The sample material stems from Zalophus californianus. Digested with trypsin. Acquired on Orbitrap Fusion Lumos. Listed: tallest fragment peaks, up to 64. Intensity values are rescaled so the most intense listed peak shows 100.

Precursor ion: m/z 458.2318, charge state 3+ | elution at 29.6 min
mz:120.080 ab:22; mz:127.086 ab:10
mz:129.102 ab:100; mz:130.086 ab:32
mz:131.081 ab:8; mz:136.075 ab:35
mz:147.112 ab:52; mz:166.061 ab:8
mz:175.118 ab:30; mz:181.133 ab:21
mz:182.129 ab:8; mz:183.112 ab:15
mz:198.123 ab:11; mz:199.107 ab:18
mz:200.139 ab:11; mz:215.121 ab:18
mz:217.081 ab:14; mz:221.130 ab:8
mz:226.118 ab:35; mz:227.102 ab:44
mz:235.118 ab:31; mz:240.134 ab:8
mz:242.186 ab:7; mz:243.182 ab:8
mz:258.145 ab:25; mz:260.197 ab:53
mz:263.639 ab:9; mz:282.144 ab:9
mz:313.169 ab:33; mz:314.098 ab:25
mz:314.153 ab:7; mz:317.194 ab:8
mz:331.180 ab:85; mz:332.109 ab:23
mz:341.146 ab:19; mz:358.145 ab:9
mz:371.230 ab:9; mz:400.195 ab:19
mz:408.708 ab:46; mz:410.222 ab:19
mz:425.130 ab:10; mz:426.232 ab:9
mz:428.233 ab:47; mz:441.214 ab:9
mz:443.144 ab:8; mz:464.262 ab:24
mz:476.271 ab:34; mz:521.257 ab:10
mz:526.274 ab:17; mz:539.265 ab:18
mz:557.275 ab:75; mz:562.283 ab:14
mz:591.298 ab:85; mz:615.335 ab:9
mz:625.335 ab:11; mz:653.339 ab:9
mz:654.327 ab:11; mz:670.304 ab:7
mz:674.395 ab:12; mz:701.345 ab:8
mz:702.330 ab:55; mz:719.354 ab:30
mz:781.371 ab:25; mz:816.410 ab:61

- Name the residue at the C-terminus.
  K, that is, lysine.

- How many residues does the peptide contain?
  The peptide has 12 residues.

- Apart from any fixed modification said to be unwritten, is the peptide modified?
  None to report.

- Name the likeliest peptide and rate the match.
  KAMPEPQDSELK
Probability correct: 0.99

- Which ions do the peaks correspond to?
  147.112 y1+ | 260.197 y2+ | 476.271 y4+ | 591.298 y5+ | 719.354 y6+ | 816.410 y7+ | 408.708 y7++ | 200.139 b2+ | 331.180 b3+ | 428.233 b4+ | 557.275 b5+ | 654.327 b6+ | 129.102 y1-H2O+ | 130.086 y1-NH3+ | 242.186 y2-H2O+ | 371.230 y3-H2O+ | 701.345 y6-H2O+ | 702.330 y6-NH3+ | 400.195 y7-NH3++ | 182.129 b2-H2O+ | 183.112 b2-NH3+ | 313.169 b3-H2O+ | 314.153 b3-NH3+ | 410.222 b4-H2O+ | 539.265 b5-H2O+ | 198.123 PQ-CO internal | 199.107 PE-CO internal | 217.081 SE internal | 226.118 PQ internal | 227.102 PE internal | 314.098 DSE-H2O internal | 332.109 DSE internal | 341.146 PQD internal | 358.145 MPE internal | 670.304 PQDSEL internal

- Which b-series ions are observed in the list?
  b2, b3, b4, b5 and b6.

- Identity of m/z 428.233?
  You are looking at b4+ at m/z 428.233, which corresponds to the first 4 residues (KAMP), charge 1+.

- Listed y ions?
  y1, y2, y4, y5, y6 and y7.